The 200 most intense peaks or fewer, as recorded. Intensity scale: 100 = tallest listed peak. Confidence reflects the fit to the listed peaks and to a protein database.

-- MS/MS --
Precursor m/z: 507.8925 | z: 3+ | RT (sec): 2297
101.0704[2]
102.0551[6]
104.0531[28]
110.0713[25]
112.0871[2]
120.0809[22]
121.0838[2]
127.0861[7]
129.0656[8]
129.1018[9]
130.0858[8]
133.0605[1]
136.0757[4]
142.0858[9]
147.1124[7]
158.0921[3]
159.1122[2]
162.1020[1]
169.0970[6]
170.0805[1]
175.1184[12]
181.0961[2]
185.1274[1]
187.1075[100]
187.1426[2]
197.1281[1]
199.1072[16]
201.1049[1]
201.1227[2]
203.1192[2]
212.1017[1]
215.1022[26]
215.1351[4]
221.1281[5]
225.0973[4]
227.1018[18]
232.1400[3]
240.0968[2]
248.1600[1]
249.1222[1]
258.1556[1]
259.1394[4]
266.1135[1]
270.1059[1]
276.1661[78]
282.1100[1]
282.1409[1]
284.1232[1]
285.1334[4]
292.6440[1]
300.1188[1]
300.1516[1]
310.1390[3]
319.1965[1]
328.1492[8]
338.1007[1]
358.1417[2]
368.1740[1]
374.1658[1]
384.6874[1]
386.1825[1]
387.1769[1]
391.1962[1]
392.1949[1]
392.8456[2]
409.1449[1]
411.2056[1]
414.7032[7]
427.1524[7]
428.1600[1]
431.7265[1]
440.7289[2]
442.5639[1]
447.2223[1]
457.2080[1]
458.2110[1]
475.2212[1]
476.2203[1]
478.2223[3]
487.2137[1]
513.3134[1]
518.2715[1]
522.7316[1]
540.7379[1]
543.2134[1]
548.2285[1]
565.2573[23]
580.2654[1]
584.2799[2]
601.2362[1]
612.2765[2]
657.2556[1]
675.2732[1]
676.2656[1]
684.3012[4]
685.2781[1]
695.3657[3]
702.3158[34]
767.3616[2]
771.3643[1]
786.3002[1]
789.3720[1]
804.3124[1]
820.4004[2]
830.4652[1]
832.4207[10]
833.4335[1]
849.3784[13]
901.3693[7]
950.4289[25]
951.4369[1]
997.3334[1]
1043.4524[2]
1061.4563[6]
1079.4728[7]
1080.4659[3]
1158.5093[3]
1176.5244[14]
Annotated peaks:
E immonium 102.0551
M immonium 104.0531
H immonium 110.0713
R-17 immonium 112.0871
F immonium 120.0809
F immonium 13C 121.0838
y1-17 158.0921
y1 175.1184
a2 187.1075
PE-28 internal 199.1072
b2 215.1022
TF-28 internal 221.1281
HS internal 225.0973
PE internal 227.1018
TF internal 249.1222
y2-18 258.1556
y2-17 259.1394
y2 276.1661
FH internal 285.1334
PET-18 internal 310.1390
PET internal 328.1492
MPE internal 358.1417
TFH-18 internal 368.1740
y3-17 374.1658
TFH internal 386.1825
y3 391.1962
y10(3+) 392.8456
VMPE internal 457.2080
PETF internal 475.2212
PETF internal 13C 476.2203
y4 478.2223
y5-17 548.2285
y5 565.2573
PETFH internal 612.2765
y6-18 684.3012
y6 702.3158
y7 849.3784
y8 950.4289
y8 13C 951.4369
y9-18 1061.4563
y9 1079.4728
y10-18 1158.5093
y10 1176.5244
Likeliest peptide: DVMPETFHSSDTR
Confidence: 0.99
Also possible: none
Modifications: none | Molecular formula: C63H96N18O24S | Monoisotopic mass: 1520.6566 Da | Explained intensity: 75% | Bonds covered: 11 of 12

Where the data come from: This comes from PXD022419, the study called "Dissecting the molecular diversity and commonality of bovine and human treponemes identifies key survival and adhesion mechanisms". Recorded for this sample: material: cell pellet. Proteins were digested with trypsin. For these measurements the instrument was Q Exactive.